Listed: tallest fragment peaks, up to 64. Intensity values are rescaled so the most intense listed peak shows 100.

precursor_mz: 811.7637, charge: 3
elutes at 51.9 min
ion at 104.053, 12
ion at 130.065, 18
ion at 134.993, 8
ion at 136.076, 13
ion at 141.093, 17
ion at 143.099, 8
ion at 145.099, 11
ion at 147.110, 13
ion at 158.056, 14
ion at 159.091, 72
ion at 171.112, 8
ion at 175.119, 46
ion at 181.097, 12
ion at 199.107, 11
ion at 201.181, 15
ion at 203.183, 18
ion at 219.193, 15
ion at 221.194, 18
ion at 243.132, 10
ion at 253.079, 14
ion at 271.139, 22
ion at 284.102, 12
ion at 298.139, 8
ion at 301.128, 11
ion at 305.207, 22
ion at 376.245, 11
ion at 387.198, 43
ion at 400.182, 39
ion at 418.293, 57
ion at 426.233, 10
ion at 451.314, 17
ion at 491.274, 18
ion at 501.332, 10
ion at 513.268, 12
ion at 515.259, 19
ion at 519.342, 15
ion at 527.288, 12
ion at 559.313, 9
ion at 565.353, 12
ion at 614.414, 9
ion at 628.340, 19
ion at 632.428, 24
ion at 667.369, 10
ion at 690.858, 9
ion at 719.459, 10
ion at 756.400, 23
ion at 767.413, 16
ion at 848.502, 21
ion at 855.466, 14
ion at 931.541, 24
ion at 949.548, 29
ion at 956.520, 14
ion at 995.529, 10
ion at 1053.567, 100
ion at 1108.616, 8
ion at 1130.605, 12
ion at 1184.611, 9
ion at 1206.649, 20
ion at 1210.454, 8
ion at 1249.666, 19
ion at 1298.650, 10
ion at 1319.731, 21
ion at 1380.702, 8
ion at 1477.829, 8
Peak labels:
175.119  y1
387.198  y3
515.259  y4
628.340  y5
756.400  y6
855.466  y7
956.520  y8
1053.567  y9
527.288  y9++
1184.611  y10
1298.650  y11
418.293  b1
519.342  b2
632.428  b3
719.459  b4
848.502  b5
949.548  b6
1249.666  b8
1380.702  b9
501.332  b2-H2O
614.414  b3-H2O
931.541  b6-H2O
171.112  internal PT-CO
181.097  internal PT-H2O
199.107  internal PT
301.128  internal WN
426.233  internal PTVQ
104.053  M immonium
159.091  W immonium
Interpretation: (+304.21)-ITISETWNMPTVQIQPDR 99%
Mods: an iTRAQ 8-plex tag on the N-terminus; Elemental formula: C100[13C]7H173N28[15N]O33S; Calculated mass: 2432.2676 Da; Precursor mass error: +0.7 ppm; Cleavages seen: 16 of 17; Taxon: Penaeus vannamei

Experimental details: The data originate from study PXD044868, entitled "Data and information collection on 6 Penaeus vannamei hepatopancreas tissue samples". This sample is of Penaeus vannamei origin. The sample: material: hepatopancreas; treatment: white spot syndrome virus infection; time: 12 h post infection. The proteins were cleaved with trypsin. Run on Q Exactive HF.